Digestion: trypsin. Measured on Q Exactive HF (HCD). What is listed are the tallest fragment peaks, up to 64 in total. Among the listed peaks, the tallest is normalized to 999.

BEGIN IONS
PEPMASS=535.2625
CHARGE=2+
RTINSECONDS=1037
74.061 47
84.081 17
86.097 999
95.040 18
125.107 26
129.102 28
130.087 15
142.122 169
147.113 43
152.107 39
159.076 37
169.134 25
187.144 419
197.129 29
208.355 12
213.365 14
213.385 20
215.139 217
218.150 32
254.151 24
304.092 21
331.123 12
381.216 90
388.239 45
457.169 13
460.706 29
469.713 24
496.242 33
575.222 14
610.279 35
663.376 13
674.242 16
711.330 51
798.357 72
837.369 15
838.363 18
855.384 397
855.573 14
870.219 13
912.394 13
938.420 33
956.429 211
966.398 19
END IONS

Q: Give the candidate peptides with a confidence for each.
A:
  ITGSTNDYAK: firm

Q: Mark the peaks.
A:
147.11  y1
218.15  y2
381.22  y3
496.24  y4
610.28  y5
711.33  y6
798.36  y7
855.38  y8
956.43  y9
215.14  b2
129.10  y1-H2O
130.09  y1-NH3
837.37  y8-H2O
838.36  y8-NH3
938.42  y9-H2O
469.71  y9-H2O^2
197.13  b2-H2O
254.15  b3-H2O
187.14  a2
159.08  int. TG
331.12  int. TND
74.06  immonium T
84.08  immonium K-NH3
86.10  immonium L/I